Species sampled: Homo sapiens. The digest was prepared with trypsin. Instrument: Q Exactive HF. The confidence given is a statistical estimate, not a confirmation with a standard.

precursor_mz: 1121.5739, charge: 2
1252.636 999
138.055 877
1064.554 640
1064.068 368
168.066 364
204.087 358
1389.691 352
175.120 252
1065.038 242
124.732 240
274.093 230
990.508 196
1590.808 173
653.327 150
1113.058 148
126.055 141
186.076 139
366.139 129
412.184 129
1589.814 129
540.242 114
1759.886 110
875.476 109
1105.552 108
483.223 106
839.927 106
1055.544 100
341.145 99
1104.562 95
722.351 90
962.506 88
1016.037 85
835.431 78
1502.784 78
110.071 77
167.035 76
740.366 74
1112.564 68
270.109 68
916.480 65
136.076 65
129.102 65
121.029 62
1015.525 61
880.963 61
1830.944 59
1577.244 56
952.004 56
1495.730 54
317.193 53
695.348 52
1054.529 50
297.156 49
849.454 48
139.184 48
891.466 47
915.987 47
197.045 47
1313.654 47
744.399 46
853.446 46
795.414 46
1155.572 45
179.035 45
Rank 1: DPGAAAGLSLHPTYFNLAEAAR (high, 99%)
Chemical formula: C100H152N28O31
Mass error: +6.9 ppm
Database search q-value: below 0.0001
Observed mass: 2241.133 Da
Residues whose order the peaks leave open: N16-E19
Interpreted peaks: imm. H = 110.071; imm. Y = 136.076; y1 = 175.120; b3 = 270.109; internal-PGAA = 297.156; y3 = 317.193; b4 = 341.145; b5 = 412.184; b6 = 483.223; b7 = 540.242; b8 = 653.327; y12 2+ = 695.348; b9-H2O = 722.351; b9 = 740.366; y7 = 744.399; y14 2+ = 795.414; b10-H2O = 835.431; b10 = 853.446; y8 = 891.466; y17 2+ = 915.987; a11 = 962.506; b11 = 990.508; y20 2+ = 1015.525; y9 = 1054.529; y21-NH3 2+ = 1055.544; y21 2+ = 1064.068; p-H2O 2+ = 1112.564; p-NH3 2+ = 1113.058; y10 = 1155.572; y11 = 1252.636; y12 = 1389.691; y13 = 1502.784; y14 = 1589.814; y14 M+1 = 1590.808; y16 = 1759.886; y17 = 1830.944